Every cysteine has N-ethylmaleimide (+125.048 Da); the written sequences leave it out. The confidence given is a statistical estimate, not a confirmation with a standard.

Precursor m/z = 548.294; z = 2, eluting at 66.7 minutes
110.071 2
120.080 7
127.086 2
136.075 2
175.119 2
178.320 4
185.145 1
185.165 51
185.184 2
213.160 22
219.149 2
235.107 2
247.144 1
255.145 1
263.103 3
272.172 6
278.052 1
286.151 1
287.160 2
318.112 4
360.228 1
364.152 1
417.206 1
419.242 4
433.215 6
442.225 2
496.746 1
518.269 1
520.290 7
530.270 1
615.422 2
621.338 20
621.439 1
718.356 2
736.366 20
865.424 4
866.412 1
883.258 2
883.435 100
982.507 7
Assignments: imm(F) at 120.080, y(1) at 175.119, a(2) at 185.165, b(2) at 213.160, int VF-CO at 219.149, int FD-CO at 235.107, int VF at 247.144, y(2)-NH3 at 255.145, int FD at 263.103, y(2) at 272.172, b(3) at 360.228, int FDT at 364.152, y(3) at 419.242, y(7)-H2O 2+ at 433.215, y(7) 2+ at 442.225, y(4) at 520.290, y(5) at 621.338, y(6)-H2O at 718.356, y(6) at 736.366, y(7)-H2O at 865.424, y(7)-NH3 at 866.412, y(7) at 883.435, y(8) at 982.507
Sequences that fit: {"LVFDTTFPR": "99%"}
Modified residues: none; Molecular formula: C52H78N12O14; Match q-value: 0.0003; Neutral mass: 1094.573 Da

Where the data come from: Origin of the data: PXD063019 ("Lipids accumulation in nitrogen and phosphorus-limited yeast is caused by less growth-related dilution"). Species listed for the study: Yarrowia lipolytica and Rhodotorula toruloides. The protein sample was treated with trypsin for digestion. Fragmentation was done with HCD.